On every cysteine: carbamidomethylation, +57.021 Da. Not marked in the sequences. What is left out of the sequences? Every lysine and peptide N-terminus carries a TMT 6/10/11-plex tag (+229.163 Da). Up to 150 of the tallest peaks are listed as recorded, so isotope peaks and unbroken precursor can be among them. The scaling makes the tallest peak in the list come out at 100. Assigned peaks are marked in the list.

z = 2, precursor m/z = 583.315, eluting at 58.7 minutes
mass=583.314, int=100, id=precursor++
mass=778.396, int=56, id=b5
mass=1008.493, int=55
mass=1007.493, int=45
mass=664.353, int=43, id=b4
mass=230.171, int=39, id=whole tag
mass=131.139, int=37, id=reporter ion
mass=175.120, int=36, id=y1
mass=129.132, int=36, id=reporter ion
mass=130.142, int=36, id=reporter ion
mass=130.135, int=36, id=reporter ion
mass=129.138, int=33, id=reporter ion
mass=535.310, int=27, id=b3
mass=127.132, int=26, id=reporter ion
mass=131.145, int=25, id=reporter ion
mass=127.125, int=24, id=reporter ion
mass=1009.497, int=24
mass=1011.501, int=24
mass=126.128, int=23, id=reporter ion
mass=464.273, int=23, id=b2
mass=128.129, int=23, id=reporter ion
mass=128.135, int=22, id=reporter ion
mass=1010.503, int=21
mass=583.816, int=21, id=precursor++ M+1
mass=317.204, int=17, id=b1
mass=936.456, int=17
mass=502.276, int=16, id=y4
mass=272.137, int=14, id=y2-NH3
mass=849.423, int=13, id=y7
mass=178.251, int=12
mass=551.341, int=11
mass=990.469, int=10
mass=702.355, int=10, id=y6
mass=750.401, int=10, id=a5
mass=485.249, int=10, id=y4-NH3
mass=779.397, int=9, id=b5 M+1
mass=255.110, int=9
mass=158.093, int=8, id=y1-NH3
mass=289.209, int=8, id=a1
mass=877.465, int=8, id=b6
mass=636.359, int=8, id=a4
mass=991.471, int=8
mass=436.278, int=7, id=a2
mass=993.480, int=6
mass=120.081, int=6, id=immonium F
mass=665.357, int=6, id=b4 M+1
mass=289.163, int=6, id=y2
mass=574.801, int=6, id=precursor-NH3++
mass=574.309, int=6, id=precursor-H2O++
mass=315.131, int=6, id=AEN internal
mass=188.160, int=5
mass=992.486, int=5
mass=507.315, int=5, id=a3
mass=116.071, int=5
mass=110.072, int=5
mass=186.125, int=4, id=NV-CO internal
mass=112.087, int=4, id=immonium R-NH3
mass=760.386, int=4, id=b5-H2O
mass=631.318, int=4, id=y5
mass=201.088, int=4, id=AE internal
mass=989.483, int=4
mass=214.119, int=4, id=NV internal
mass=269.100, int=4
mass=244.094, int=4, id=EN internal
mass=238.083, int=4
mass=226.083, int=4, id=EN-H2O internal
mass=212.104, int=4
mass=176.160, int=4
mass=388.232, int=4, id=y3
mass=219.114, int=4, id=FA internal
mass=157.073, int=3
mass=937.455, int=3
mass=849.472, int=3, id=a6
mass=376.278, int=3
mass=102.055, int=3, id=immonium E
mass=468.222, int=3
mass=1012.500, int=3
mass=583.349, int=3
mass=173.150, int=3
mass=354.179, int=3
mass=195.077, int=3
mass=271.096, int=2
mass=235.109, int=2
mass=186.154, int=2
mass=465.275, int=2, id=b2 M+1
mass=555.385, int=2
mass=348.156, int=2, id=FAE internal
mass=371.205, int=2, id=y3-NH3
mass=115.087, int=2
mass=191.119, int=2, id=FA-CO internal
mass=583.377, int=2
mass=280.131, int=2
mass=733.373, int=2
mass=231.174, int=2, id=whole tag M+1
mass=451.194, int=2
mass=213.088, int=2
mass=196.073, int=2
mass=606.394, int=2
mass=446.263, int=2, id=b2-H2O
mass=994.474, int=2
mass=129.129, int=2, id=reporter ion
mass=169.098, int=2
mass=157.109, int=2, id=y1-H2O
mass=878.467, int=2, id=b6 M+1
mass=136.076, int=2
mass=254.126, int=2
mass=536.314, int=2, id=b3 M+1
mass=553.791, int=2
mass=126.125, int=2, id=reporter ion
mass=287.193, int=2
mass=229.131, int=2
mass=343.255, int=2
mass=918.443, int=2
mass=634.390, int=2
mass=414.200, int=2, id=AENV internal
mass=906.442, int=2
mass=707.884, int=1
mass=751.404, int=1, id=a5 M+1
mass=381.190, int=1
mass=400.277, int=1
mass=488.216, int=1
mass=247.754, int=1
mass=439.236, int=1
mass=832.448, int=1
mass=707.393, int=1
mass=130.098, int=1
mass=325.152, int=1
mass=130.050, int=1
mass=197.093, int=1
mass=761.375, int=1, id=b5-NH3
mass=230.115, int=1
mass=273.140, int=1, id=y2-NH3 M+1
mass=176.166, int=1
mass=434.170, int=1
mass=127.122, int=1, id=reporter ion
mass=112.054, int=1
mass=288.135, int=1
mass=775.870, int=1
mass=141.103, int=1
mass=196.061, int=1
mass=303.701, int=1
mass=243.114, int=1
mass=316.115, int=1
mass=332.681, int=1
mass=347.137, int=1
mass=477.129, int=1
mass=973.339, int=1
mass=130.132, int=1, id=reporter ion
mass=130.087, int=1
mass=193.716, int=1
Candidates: {"SFAENVNR": "99%"}
Molecular formula: C47[13C]4H81N14[15N]O16
Matched intensity: 70%
Cleavages seen: 7 of 7
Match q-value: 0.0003
Source protein: Metal dependent phosphohydrolase (Dhaf_4580, B8FWT3)
Location: 147-154

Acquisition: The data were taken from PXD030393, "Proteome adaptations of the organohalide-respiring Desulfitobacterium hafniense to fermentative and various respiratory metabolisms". Sample origin: Desulfitobacterium hafniense DCB-2. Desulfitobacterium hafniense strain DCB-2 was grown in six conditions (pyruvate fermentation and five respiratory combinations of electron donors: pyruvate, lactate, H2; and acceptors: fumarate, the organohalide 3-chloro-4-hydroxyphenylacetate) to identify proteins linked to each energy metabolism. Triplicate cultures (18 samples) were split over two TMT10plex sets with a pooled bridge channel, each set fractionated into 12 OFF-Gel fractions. Recorded for this sample: strain: DCB-2; material: cells; extract: OFF-Gel peptide fraction; fraction: 05. Cleavage enzyme: trypsin. The mass spectrometer used was Orbitrap Fusion Lumos, with HCD as the fragmentation method.